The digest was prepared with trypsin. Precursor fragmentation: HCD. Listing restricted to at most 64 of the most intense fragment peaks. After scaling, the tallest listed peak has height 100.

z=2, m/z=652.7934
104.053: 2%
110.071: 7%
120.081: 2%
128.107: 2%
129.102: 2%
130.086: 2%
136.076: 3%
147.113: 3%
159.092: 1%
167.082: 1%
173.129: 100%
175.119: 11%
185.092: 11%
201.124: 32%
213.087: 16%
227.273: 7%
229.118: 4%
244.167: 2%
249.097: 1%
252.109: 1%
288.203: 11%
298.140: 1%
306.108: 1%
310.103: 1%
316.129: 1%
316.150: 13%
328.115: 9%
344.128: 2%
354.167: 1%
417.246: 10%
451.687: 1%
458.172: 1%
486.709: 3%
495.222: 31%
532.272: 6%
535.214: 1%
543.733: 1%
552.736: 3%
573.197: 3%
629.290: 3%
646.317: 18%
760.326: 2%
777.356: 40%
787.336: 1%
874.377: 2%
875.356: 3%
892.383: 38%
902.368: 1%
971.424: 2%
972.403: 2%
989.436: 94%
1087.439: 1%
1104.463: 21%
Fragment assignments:
a2: 173.129
y8: 989.436
y6: 777.356
y7: 892.383
b2: 201.124
y8(2+): 495.222
y9: 1104.463
y5: 646.317
internal DP: 213.087
b3: 316.150
y1: 175.119
internal DP-CO: 185.092
y2: 288.203
y3: 417.246
internal DPD: 328.115
y4: 532.272
internal LD: 229.118
y9(2+): 552.736
y5-NH3: 629.290
y8-NH3(2+): 486.709
internal PDMND: 573.197
y7-NH3: 875.356
y8-NH3: 972.403
internal PDM: 344.128
imm M: 104.053
y7-H2O: 874.377
y6-NH3: 760.326
y8-H2O: 971.424
internal PDMN: 458.172
y9-H2O(2+): 543.733
b3-H2O: 298.140
y9-NH3: 1087.439
Best match: SLDPDMNDELR - firm
Modifications: none; Elemental formula: C52H85N15O22S; Theoretical neutral mass: 1303.5714 Da; Matched intensity: 92%; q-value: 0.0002; Precursor neutral mass: 1303.572 Da; Specificity: one end was not made by the enzyme